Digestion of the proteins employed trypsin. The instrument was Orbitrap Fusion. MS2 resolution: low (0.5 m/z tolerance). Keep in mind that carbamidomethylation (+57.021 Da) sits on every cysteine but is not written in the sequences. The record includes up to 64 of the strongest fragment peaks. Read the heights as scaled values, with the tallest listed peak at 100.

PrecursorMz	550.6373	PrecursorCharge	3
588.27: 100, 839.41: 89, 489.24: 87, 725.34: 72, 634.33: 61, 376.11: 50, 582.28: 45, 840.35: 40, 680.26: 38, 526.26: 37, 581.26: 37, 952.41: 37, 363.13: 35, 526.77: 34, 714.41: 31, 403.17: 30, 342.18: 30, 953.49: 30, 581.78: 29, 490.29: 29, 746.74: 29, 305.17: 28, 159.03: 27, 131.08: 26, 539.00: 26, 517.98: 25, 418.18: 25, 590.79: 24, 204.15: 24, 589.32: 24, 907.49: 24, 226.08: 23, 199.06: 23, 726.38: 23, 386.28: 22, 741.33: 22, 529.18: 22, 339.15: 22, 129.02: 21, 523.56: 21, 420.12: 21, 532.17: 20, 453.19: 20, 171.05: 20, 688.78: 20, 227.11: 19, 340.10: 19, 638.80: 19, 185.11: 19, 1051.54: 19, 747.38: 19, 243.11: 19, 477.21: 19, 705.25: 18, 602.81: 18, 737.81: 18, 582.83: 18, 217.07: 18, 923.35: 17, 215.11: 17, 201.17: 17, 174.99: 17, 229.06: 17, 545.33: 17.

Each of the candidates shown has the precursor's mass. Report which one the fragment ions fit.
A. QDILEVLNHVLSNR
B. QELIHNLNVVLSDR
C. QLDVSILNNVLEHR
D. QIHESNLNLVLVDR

The answer is A, QDILEVLNHVLSNR.

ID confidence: 0.99
Annotation:
174.99,y1
226.08,b2-H2O
339.15,b3-H2O
363.13,y6²⁺
376.11,y3
420.12,y7²⁺
453.19,b4-NH3
477.21,y8²⁺
489.24,y4
490.29,y4 isotope
526.26,y9²⁺
581.26,b10²⁺ or b5-H2O
588.27,y5
589.32,y5 isotope
590.79,y10²⁺
680.26,b6-H2O
725.34,y6
726.38,y6 isotope
839.41,y7
840.35,y7 isotope
952.41,y8
1051.54,y9